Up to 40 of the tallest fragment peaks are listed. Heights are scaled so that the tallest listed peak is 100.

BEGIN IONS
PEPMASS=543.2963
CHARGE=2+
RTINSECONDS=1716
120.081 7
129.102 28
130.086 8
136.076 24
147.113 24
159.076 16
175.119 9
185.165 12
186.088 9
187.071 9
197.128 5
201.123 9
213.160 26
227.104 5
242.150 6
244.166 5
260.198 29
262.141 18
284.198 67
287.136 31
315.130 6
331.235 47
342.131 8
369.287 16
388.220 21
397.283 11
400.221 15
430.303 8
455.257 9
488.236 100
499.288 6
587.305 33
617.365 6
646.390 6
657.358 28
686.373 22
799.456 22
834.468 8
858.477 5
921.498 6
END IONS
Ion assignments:
* 129.102 = y1-H2O+
* 130.086 = y1-NH3+
* 147.113 = y1+
* 159.076 = b2+
* 185.165 = int LV-CO
* 186.088 = int GQ
* 197.128 = int VP
* 213.160 = int LV
* 227.104 = int PE
* 242.150 = int QL
* 262.141 = y2+
* 287.136 = b3+
* 342.131 = int PED
* 400.221 = b4+
* 455.257 = y8-H2O++
* 488.236 = y4+
* 499.288 = b5+
* 587.305 = y5+
* 686.373 = y6+
* 799.456 = y7+
Call: TGQLVVPEDK - very high
Modified residues: none
Precursor error: +1.5 ppm
Intensity explained: 55%
Bonds covered: 7 of 9
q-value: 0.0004
Measured neutral mass: 1084.578 Da

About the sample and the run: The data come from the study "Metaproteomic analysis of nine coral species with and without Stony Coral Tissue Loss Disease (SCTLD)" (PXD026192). Sample details: organism: Pseudodiploria strigosa; material: coral nubbin (tissue with skeleton). The proteins were cleaved with trypsin. The experiment used Orbitrap Fusion Lumos as its mass spectrometer.